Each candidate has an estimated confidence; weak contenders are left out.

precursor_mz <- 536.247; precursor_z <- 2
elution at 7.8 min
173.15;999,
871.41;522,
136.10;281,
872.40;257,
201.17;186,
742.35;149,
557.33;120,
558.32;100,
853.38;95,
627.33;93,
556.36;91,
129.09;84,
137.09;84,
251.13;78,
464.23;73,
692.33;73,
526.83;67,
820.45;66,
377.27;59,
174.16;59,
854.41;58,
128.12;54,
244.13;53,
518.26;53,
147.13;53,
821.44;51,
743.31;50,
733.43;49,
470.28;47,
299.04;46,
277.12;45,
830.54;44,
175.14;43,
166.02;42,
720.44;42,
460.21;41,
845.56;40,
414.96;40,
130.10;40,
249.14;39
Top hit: SIEDYSTEK [confident, 99%]
Mods: none | Molecular formula: C45H70N10O20 | Intensity explained: 65% | Bond coverage: 6 of 8 | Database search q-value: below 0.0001 | Taxon: Nitrosopumilus maritimus | Order not shown by the fragments: S1-I2, T7-E8
Labelled peaks:
173.15;999 [a2],
871.41;522 [y7],
136.10;281 [immonium Y],
872.40;257 [y7 M+1],
201.17;186 [b2],
742.35;149 [y6],
557.33;120 [n/a],
558.32;100 [n/a],
853.38;95 [y7-H2O],
627.33;93 [y5],
556.36;91 [n/a],
129.09;84 [y1-H2O],
137.09;84 [n/a],
251.13;78 [n/a],
464.23;73 [y4],
692.33;73 [n/a],
526.83;67 [n/a],
820.45;66 [n/a],
377.27;59 [y3],
174.16;59 [n/a],
854.41;58 [n/a],
128.12;54 [n/a],
244.13;53 [n/a],
518.26;53 [n/a],
147.13;53 [y1],
821.44;51 [n/a],
743.31;50 [y6 M+1],
733.43;49 [n/a],
470.28;47 [n/a],
299.04;46 [n/a],
277.12;45 [n/a],
830.54;44 [n/a],
175.14;43 [n/a],
166.02;42 [n/a],
720.44;42 [n/a],
460.21;41 [n/a],
845.56;40 [n/a],
414.96;40 [n/a],
130.10;40 [n/a],
249.14;39 [n/a]

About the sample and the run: The sample was taken from Nitrosopumilus maritimus SCM1. The study asks how growth temperature and iron availability interact to shape iron requirements and iron use efficiency in the marine ammonia-oxidizing archaeon Nitrosopumilus maritimus SCM1. Cultures were grown at 23, 27 and 32 °C under low-iron (250 nM) and high-iron (1.25 µM) conditions, and whole-cell proteomes were compared. The sample: strain: SCM1; material: whole cells; medium: trace metal clean medium with 1 mM ammonia. Protein digestion was performed with trypsin. The experiment used Orbitrap Fusion as its mass spectrometer. MS2 resolution: low (0.5 m/z tolerance).